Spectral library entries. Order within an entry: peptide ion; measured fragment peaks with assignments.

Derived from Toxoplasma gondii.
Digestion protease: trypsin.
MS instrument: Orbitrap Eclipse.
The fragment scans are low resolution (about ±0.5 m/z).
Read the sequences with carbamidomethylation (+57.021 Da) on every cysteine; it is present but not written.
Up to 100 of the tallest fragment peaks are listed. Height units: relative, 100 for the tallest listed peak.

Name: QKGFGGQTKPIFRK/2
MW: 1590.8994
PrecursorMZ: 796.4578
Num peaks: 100
129.1 8 y1-H2O+
175.2 3
239.1 6 b2-H2O+
240.2 9 b2-NH3+
242.1 3
276.1 4
343.1 4
357.3 5
387.2 5
394.1 3
405.2 4
444.2 4 b4-NH3+
450.2 3 y3+
477.1 3
496.8 7
500.1 3
501.2 3 b5-NH3+
504.3 7
532.4 3
555.4 4
557.5 10 b6-H2O+ or y10-H2O++
558.4 6
565.8 5
575.7 5
581.4 4
582.4 4
602.3 3
603.4 5
604.3 4
606.1 3
616.3 4
617.2 4
622.4 3
634.3 5
640.1 5
643.5 4 y5-NH3+
644.6 3
645.4 4
646.8 4
650.6 4
651.5 4
660.5 22 y5+
661.5 8 y5+ 13C
665.4 4
667.4 3
668.7 11 y12++
669.5 3
682.5 16
685.3 5
686.5 3
692.6 6
704.4 6
705.6 4
715.1 11
719.5 3
723.7 26 b13++ or y13-H2O++
724.4 10
732.6 24 y13++
734.7 3
736.4 3
742.6 3
743.6 6
744.7 3
748.5 3
749.4 3
751.4 6
752.4 6
756.4 5
759.3 3
761.4 7
764.2 4
765.0 38
766.5 3
767.6 3
769.6 6
770.7 5
773.6 3
778.6 19
779.5 16
780.1 8
783.6 3
786.8 5
787.9 100 p-H2O++
788.6 40 y6+
789.4 12 y6+ 13C
832.5 3
889.6 7 y7+
915.5 4 b9-NH3+
960.6 5
1074.8 3 y9+
1075.7 4
1088.6 4
1131.8 7 y10+
1132.8 5 y10+ 13C
1145.7 12
1232.8 9
1279.0 4
1335.9 11 y12+
1336.9 9 y12+ 13C
1447.0 4
Match confidence: 99%

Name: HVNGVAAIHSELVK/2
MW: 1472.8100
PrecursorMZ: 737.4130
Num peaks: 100
101.0 10
110.1 57
120.2 11
129.1 25
147.1 15 y1+
175.1 16
185.2 11
209.2 100 a2+
210.1 12
216.2 15
237.2 82 b2+
240.2 10
243.2 11
246.2 11 y2+
271.1 12
288.2 10
330.2 11
333.2 17 b3-H2O+
342.3 10 y3-NH3+
348.2 11
350.9 11
359.1 15
414.2 10
450.4 24
488.2 11
507.4 21 b5+
549.4 31
558.4 97 b11++ or y5-NH3+
563.9 11
567.5 16
575.4 32 y5+
578.3 12 b6+
601.2 13
606.2 17
607.2 11
615.0 66 b12++
616.8 12
623.5 20
633.8 11
635.8 27
637.5 12
643.6 11
647.8 15
649.4 10 b7+
650.4 16
651.4 10
664.4 21
673.1 13
680.6 14
685.4 17
699.1 10
704.7 19
706.0 19
707.5 15
711.1 17
712.4 24 y6+
713.4 13 y6+ 13C
714.5 16
719.5 22
720.3 25
722.3 12
725.1 28
728.3 30 p-H2O++
729.1 46
734.3 14
745.6 15
762.5 32 b8+
763.4 13 b8+ 13C
764.8 14
773.3 13
774.1 31
775.5 12
783.6 26
784.6 12
785.6 10
788.5 17
789.7 12
857.3 16
862.5 11
880.5 10
892.1 10
895.0 11
896.5 25 y8+
899.7 15
907.8 14
911.8 27
912.9 27
944.6 12
959.4 11
961.3 13
967.6 29 y9+
968.6 14
1032.6 10
1091.7 18
1092.7 10
1123.8 21 y11+
1237.8 72 y12+
1238.8 53 y12+ 13C
1336.9 24 y13+
1337.8 11 y13+ 13C
Match confidence: 99%

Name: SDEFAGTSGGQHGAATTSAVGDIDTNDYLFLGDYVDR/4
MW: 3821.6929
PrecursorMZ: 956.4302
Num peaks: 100
120.1 23 immonium F
136.1 28 immonium Y
175.1 17 y1+ or a2+
203.0 9
331.2 9
332.2 23 b3+
479.2 12 b4+
550.4 15 b5+
552.4 21 y4+
656.2 9
658.6 9
667.4 19 y5+
668.4 8 y5+ 13C
690.3 11 b7-H2O+
700.4 11
703.9 10
716.4 10
720.2 9
724.4 100 y6+
725.5 38 y6+ 13C
726.4 10
727.7 11
731.4 17
732.4 8
733.5 9
737.4 9
738.5 9
739.8 13
742.4 10
747.9 12
749.0 8
754.6 8
756.1 10
757.2 8
766.6 8
770.5 9
774.3 8
775.5 10
777.3 10
779.6 12
781.8 11
783.0 10
785.6 8
788.5 11 b17++
790.0 9
792.4 14
796.2 12 y13++
802.0 8
805.8 9
809.3 11
810.4 12
813.7 12
815.0 10
819.5 10 y7-H2O+
823.2 13
824.5 13
826.5 8
830.0 13
832.0 15 b18++
833.1 10
837.6 57 y7+
838.7 18 y7+ 13C
842.7 11
843.5 9
844.8 9
846.3 9
849.7 12
851.7 9
855.7 9
858.6 20
859.5 13
867.1 12
868.1 14
875.3 15
895.7 9
908.4 13
917.1 14 b20++
925.6 11
936.8 9
945.2 9
948.2 8
984.6 67 y8+
985.6 33 y8+ 13C
986.7 10
990.6 9
994.0 13
1002.7 11
1041.4 8
1043.8 9
1097.7 27 y9+
1098.7 15 y9+ 13C
1099.7 9
1133.9 9
1260.8 11 y10+
1261.7 9 y10+ 13C
1274.1 16
1282.4 14 b27++
1283.2 10
1355.2 9
1376.8 10
Match confidence: 99%